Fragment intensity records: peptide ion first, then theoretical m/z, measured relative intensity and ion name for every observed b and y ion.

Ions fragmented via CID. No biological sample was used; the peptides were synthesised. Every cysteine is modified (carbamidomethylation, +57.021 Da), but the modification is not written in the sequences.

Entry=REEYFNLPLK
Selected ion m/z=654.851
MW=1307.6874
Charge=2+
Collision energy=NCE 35
M/Z & norm. int. & Ion \\
260.197 & 0.05 & y2 \\
286.151 & 0.04 & b2 \\
357.250 & 0.35 & y3 \\
363.166 & 0.04 & b5++ \\
366.226 & 0.02 & y6++ \\
415.194 & 0.08 & b3 \\
420.188 & 0.03 & b6++ \\
447.758 & 0.02 & y7++ \\
470.334 & 0.08 & y4 \\
476.730 & 0.11 & b7++ \\
512.279 & 0.06 & y8++ \\
525.256 & 0.07 & b8++ \\
576.800 & 0.03 & y9++ \\
578.257 & 0.09 & b4 \\
581.798 & 0.11 & b9++ \\
584.377 & 0.09 & y5 \\
725.325 & 0.11 & b5 \\
731.445 & 0.06 & y6 \\
839.368 & 0.32 & b6 \\
894.508 & 0.08 & y7 \\
952.452 & 1.00 & b7 \\
1023.551 & 0.04 & y8 \\
1049.505 & 0.02 & b8 \\
1152.594 & 0.04 & y9 \\
1162.589 & 0.28 & b9 \\

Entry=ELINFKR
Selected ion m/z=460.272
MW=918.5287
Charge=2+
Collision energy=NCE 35
M/Z & norm. int. & Ion \\
175.119 & 0.57 & y1 \\
243.134 & 0.43 & b2 \\
282.666 & 0.14 & y4++ \\
303.214 & 0.29 & y2 \\
339.208 & 0.71 & y5++ \\
373.216 & 0.43 & b6++ \\
395.750 & 0.71 & y6++ \\
450.282 & 0.57 & y3 \\
564.325 & 1.00 & y4 \\
677.409 & 0.71 & y5 \\

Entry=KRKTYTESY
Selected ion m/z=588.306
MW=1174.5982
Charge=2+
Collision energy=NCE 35
M/Z & norm. int. & Ion \\
182.081 & 0.07 & y1 \\
269.113 & 0.19 & y2 \\
285.203 & 0.04 & b2 \\
389.732 & 0.04 & b6++ \\
398.156 & 0.05 & y3 \\
413.298 & 0.07 & b3 \\
446.208 & 0.03 & y7++ \\
454.253 & 0.76 & b7++ \\
497.769 & 1.00 & b8++ \\
499.203 & 0.05 & y4 \\
514.346 & 0.05 & b4 \\
524.259 & 0.11 & y8++ \\
662.267 & 0.03 & y5 \\
677.409 & 0.16 & b5 \\
763.314 & 0.02 & y6 \\
778.457 & 0.08 & b6 \\
891.409 & 0.04 & y7 \\
907.500 & 0.27 & b7 \\
994.532 & 0.01 & b8 \\
1047.510 & 0.04 & y8 \\

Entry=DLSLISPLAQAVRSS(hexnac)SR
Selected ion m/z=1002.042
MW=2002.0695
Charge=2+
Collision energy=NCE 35
M/Z & norm. int. & Ion \\
629.350 & 0.01 & b6 \\
639.294 & 0.02 & y4 \\
687.870 & 0.03 & y11++ \\
731.386 & 0.02 & y12++ \\
787.928 & 0.01 & y13++ \\
844.471 & 0.02 & y14++ \\
887.987 & 0.03 & y15++ \\
944.529 & 1.00 & y16++ \\
1364.790 & 0.02 & b13 \\
1374.734 & 0.01 & y11 \\
1461.766 & 0.01 & y12 \\